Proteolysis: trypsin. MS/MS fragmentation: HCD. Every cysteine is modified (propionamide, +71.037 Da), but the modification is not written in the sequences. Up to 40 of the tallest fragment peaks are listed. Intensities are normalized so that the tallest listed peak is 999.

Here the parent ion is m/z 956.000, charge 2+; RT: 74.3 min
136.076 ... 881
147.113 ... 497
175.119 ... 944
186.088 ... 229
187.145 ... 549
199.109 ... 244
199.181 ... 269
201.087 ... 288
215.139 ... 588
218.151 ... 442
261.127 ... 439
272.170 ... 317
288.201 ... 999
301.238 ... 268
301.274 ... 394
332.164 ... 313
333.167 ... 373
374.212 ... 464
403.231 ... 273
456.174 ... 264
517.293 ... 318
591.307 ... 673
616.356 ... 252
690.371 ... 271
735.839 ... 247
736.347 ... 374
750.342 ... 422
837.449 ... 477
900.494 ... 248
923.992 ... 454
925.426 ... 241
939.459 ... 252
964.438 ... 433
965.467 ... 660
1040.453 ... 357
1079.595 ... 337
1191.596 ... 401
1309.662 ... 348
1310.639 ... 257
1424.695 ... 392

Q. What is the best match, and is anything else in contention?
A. LLM(+15.99)LDTENKFVSTGQAK (98%)

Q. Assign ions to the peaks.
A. 147.113 (y1), 218.151 (y2), 403.231 (y4), 591.307 (y6), 690.371 (y7), 837.449 (y8), 1079.595 (y10), 1309.662 (y12), 1424.695 (y13), 374.212 (b3), 1191.596 (y11-NH3), 199.181 (a2)

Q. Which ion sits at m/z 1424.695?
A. m/z 1424.695 corresponds to y13, i.e. the last 13 residues (DTENKFVSTGQAK), charge 1+.